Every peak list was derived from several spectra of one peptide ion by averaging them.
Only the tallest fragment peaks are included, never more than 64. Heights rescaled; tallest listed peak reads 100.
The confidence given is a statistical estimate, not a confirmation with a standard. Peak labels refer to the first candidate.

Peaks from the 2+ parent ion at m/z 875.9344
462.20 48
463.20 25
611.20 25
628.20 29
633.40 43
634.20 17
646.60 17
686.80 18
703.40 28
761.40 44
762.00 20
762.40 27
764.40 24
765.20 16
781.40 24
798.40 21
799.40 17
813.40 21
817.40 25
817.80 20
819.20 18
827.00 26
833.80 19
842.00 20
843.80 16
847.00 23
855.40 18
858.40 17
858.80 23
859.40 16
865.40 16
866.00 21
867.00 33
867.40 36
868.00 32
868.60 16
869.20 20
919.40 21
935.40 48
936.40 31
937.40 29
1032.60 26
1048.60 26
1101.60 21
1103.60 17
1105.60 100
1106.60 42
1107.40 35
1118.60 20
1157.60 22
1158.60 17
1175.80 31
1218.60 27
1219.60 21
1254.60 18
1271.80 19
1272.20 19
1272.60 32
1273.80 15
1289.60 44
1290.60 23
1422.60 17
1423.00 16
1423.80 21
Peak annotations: 462.20 [y4+]; 633.40 [y6+]; 646.60 [b6+]; 703.40 [b7+]; 761.40 [y15++]; 764.40 [y7+]; 798.40 [b8-H2O+]; 855.40 [b9-H2O+]; 867.40 [prec-H2O++]; 935.40 [y9+]; 936.40 [y9+ iso1]; 1048.60 [y10+]; 1101.60 [b11-NH3+]; 1105.60 [y11+]; 1106.60 [y11+ iso1]; 1118.60 [b11+]; 1157.60 [b12-H2O+]; 1175.80 [b12+]; 1218.60 [y12+]; 1219.60 [y12+ iso1]; 1272.60 [b13-NH3+]; 1289.60 [b13+]; 1290.60 [b13+ iso1]; 1422.60 [y14+]
First choice: TQVGFIGLGNMGNPM[Oxidation]AK [99%]
Modified residues: oxidation on M15; Chemical formula: C75H123N21O23S2; Share of listed intensity explained: 48%; Order not shown by the fragments: T1-Q2, G4-F5, G9-N10, P14-K17

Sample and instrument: The sample material stems from Danio rerio. These are CID spectra. The fragment scans are low resolution (about ±0.5 m/z).